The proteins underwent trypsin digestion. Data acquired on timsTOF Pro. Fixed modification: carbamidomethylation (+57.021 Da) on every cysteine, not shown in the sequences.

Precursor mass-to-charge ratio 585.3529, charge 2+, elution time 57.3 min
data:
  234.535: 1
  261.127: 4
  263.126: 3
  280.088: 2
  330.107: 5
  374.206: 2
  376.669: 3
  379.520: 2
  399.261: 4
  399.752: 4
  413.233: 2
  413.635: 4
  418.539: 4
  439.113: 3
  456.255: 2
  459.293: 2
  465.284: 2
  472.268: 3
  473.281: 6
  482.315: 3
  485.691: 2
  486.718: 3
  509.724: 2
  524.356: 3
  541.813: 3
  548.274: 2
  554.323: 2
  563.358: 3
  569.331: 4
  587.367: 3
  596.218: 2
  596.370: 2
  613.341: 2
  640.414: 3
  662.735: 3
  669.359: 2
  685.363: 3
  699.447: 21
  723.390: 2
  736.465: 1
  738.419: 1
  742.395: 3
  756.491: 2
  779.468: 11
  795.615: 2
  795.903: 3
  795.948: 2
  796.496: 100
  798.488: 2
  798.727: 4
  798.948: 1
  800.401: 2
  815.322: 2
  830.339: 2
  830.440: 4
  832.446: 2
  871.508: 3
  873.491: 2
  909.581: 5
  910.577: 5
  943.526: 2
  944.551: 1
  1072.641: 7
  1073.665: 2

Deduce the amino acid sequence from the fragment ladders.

At charge 2+, a precursor m/z of 585.3529 gives a neutral mass of 1168.691 Da.

The y series goes from the C-terminus, and its starting value is water plus a proton (19.018):
y 473.281: +454.263 = a gap of unknown composition
y 699.447: +226.166 = a gap consistent with L/I + L/I
y 796.496: +97.049 = P
y 909.581: +113.085 = L/I
y 1072.641: +163.060 = Y
Subtracting the last y ion from MH+: 97.06 = P

b series from the N-terminal end, starting value H+ (1.007):
b2 261.127: +260.120 = a gap that may be L/I + M(+15.99), or P + Y (this step gives no order)
b3 374.206: +113.079 = L/I

Together the steps give PYLP<gap 226.166><gap 454.263>, with each open stretch written as its mass. I and L are not distinguished.

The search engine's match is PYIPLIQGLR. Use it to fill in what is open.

226.166: LI, 226.168 by calculation
454.263: QGLR, 454.265 by calculation
Whole peptide: calculated 1168.697 Da, measured 1168.691.

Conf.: 99%
Annotated peaks:
261.127 → b2+
374.206 → b3+
456.255 → y4-NH3+
473.281 → y4+
569.331 → y5-NH3+
699.447 → y6+
779.468 → y7-NH3+
796.496 → y7+
909.581 → y8+
910.577 → y8+ isotope
1072.641 → y9+